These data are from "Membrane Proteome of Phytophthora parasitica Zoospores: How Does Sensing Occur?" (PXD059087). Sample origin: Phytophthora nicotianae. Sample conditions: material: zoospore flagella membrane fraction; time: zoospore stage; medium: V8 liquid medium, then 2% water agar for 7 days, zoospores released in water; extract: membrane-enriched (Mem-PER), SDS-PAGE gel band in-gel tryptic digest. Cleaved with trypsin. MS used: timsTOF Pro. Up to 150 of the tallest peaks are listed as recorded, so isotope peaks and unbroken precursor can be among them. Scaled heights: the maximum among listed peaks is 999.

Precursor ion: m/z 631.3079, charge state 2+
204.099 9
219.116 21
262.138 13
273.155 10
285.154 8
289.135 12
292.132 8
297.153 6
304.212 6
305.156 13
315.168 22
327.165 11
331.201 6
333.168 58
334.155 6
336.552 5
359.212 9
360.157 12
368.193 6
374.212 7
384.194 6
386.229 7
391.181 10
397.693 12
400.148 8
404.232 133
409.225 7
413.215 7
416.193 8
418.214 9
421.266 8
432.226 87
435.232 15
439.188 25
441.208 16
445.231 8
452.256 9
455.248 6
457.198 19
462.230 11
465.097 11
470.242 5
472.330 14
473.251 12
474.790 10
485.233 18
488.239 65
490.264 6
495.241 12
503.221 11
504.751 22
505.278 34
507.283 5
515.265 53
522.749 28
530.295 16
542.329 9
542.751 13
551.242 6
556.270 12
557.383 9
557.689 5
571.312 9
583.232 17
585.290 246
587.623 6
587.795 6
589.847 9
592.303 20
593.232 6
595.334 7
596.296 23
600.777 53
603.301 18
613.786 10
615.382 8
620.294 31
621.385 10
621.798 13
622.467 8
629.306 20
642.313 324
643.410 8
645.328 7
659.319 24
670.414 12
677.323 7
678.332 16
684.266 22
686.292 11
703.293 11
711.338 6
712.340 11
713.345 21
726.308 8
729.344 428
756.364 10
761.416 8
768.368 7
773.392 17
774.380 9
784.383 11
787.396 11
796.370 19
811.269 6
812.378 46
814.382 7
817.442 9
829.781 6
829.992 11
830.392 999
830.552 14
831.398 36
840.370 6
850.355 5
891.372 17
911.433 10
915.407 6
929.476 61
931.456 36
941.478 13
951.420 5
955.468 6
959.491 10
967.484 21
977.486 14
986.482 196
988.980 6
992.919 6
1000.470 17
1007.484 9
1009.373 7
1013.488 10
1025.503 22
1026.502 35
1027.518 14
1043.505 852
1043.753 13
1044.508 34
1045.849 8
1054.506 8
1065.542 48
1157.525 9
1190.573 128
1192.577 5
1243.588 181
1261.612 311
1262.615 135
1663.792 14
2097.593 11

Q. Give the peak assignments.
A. b2 219.116, y2 262.138, internal-GGVT 315.168, y3 391.181, a5 404.232, b5 432.226, y10-NH3^2 485.233, y4 488.239, b6-H2O 515.265, y5 585.290, y6 642.313, b8-H2O 659.319, b8 677.323, y7-H2O 711.338, y7 729.344, b9-H2O 756.364, b9 774.380, y8-H2O 812.378, y8 830.392, y8 iso1 831.398, y10 986.482, b11 1000.470, y11-H2O 1025.503, y11 1043.505, y11 iso1 1044.508, y12 1190.573, precursor 1261.612, precursor iso1 1262.615

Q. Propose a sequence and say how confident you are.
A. AFGGVTSGPPEDK
Confidence in the match: very strong, 99%